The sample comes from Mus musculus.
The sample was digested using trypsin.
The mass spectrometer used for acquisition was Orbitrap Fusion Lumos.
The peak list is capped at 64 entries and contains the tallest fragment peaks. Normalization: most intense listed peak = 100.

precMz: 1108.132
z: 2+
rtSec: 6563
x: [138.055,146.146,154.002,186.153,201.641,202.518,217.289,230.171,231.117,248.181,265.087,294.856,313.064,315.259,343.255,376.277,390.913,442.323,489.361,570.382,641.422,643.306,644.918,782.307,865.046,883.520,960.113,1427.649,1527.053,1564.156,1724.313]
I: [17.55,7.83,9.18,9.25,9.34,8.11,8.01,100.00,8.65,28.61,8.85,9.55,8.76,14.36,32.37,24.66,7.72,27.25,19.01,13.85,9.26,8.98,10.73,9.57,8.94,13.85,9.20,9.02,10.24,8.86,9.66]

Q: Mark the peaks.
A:
y1: 376.277
y2: 489.361
b1: 343.255
b2: 442.323
b3: 570.382
b4: 641.422
b6: 883.520
a1: 315.259
cleaved tag: 230.171

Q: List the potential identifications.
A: [TMT6plex]-LVQAQNLTQGWEEIK[TMT6plex]
P(correct): 0.99

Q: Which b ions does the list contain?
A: b1, b2, b3, b4 and b6.